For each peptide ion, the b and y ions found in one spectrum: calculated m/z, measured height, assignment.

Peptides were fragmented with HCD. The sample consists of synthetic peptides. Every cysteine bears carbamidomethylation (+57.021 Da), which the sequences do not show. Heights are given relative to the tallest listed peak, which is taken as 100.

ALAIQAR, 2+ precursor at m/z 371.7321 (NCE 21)
175.119, 1 y1
185.128, 35 b2
244.153, 2 y4^2
246.156, 3 y2
256.166, 10 b3
279.672, 4 y5^2
336.214, 6 y6^2
369.250, 1 b4
374.215, 17 y3
487.299, 22 y4
558.336, 100 y5
671.420, 2 y6

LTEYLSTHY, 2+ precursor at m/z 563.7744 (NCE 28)
182.081, 12 y1
215.139, 43 b2
310.656, 3 y5^2
319.140, 32 y2
344.182, 11 b3
392.187, 2 y6^2
420.188, 13 y3
473.237, 3 b8^2
507.220, 62 y4
620.304, 48 y5
783.367, 68 y6
912.410, 100 y7
945.468, 6 b8
1013.457, 52 y8

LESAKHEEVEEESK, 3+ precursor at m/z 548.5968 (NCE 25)
147.113, 2 y1
234.145, 15 y2
243.134, 27 b2
330.166, 1 b3
333.682, 1 b6^2
360.674, 1 y6^2
363.187, 2 y3
398.203, 3 b7^2
462.725, 8 b8^2
489.717, 1 y8^2
492.230, 2 y4
512.259, 6 b9^2
558.246, 4 y9^2
576.780, 2 b10^2
621.273, 5 y5
622.294, 4 y10^2
641.302, 3 b11^2
657.812, 5 y11^2
666.357, 1 b6
701.328, 100 y12^2
705.823, 13 b12^2
720.341, 5 y6
749.339, 2 b13^2
765.850, 33 y13^2
849.384, 3 y7
978.426, 2 y8
1115.485, 2 y9

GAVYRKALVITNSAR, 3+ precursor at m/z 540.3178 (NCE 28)
129.066, 6 b2
175.119, 4 y1
228.134, 10 b3
246.156, 1 y2
274.643, 3 y5^2
331.185, 7 y6^2
333.188, 6 y3
338.200, 1 b6^2
373.719, 9 b7^2
380.719, 3 y7^2
391.198, 1 b4
430.261, 17 b8^2
437.261, 1 y8^2
447.231, 28 y4
479.795, 27 b9^2
536.337, 22 b10^2
547.299, 3 b5
548.279, 100 y5
586.861, 4 b11^2
614.878, 3 y11^2
643.883, 1 b12^2
661.363, 76 y6
675.394, 6 b6
687.399, 1 b13^2
696.410, 20 y12^2
722.917, 1 b14^2
745.944, 17 y13^2
746.431, 18 b7
760.431, 22 y7
859.515, 10 b8
873.515, 5 y8
944.552, 1 y9
958.583, 9 b9
1071.667, 1 b10
1072.647, 1 y10

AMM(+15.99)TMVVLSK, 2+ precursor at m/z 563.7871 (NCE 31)
147.113, 54 y1
203.085, 78 b2
234.145, 73 y2
347.229, 60 y3
350.120, 15 b3
446.297, 42 y4
462.748, 12 y8^2
545.366, 29 y5
676.406, 47 y6
681.277, 12 b6
777.454, 100 y7
924.489, 55 y8

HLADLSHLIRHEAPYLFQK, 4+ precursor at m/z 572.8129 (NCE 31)
147.113, 65 y1
251.150, 65 b2
275.171, 21 y2
387.698, 53 b7^2
398.224, 62 y6^2
422.240, 15 y3
437.214, 47 b4
444.240, 21 b8^2
474.925, 68 b12^3
498.604, 100 b13^3
530.955, 35 b14^3
535.324, 23 y4
550.298, 25 b5
551.307, 48 y13^3
578.833, 11 b10^2
580.318, 24 y14^3
585.309, 78 b15^3
618.012, 36 y15^3
623.004, 55 b16^3
637.330, 45 b6
656.355, 18 y16^3
680.034, 51 y17^3
698.387, 12 y5
701.385, 63 y11^2
711.884, 29 b12^2
717.729, 46 y18^3
747.402, 66 b13^2
757.928, 69 y12^2
795.440, 70 y6
866.477, 20 y7
877.460, 47 b15^2
934.002, 35 b16^2

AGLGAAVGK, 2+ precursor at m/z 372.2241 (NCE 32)
129.066, 15 b2
147.113, 20 y1
204.134, 51 y2
242.150, 10 b3
299.171, 13 b4
303.203, 28 y3
308.195, 3 y7^2
370.208, 8 b5
374.240, 18 y4
445.277, 16 y5
502.298, 100 y6
615.382, 11 y7
672.404, 21 y8

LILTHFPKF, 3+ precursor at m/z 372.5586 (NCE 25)
166.086, 26 y1
227.175, 25 b2
269.655, 1 y4^2
289.687, 1 b5^2
294.181, 11 y2
338.184, 42 y5^2
388.708, 33 y6^2
391.234, 32 y3
445.250, 100 y7^2
501.792, 49 y8^2
538.302, 27 y4
578.366, 1 b5
675.361, 19 y5
776.409, 30 y6
889.493, 7 y7

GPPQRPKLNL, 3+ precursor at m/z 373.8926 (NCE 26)
132.102, 2 y1
155.081, 10 b2
246.145, 3 y2
252.134, 1 b3
268.651, 1 b5^2
359.229, 1 y3
370.742, 1 y6^2
380.193, 1 b4
381.224, 1 b7^2
434.772, 2 y7^2
437.767, 1 b8^2
483.298, 100 y8^2
487.324, 1 y4
494.788, 2 b9^2
531.825, 2 y9^2
536.294, 1 b5
584.377, 2 y5
740.478, 2 y6
868.536, 2 y7